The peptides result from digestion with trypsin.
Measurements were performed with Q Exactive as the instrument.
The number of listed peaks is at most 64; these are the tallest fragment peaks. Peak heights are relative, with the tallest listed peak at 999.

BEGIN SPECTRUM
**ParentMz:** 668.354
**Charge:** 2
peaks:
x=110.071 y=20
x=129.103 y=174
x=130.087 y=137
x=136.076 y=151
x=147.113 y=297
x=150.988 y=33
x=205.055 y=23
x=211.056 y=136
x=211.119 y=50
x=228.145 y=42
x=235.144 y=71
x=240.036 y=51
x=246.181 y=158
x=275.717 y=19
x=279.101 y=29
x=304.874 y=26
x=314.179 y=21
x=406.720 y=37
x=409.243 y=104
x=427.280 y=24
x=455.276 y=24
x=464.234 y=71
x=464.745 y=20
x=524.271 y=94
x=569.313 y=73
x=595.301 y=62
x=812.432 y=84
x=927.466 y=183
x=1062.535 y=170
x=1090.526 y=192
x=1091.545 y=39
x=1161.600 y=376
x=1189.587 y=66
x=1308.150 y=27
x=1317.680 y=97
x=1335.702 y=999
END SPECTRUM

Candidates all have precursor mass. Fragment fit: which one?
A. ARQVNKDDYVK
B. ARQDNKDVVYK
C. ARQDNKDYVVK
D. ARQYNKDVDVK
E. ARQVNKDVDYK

Option A. Looking at matched b and y ions, we get 14 for A, 7 for B, 6 for C, 6 for D and 9 for E.

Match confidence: near certain
Annotation:
129.103  y1-18
130.087  y1-17
136.076  imm Y
147.113  y1
211.119  b2-17
228.145  b2
246.181  y2
406.720  b7^2
409.243  y3
427.280  a4
455.276  b4
464.234  b8^2
524.271  y4
569.313  b5
595.301  b10^2
812.432  b7
927.466  b8
1062.535  a9
1090.526  b9
1091.545  y9-17
1161.600  a10
1189.587  b10
1335.702  prec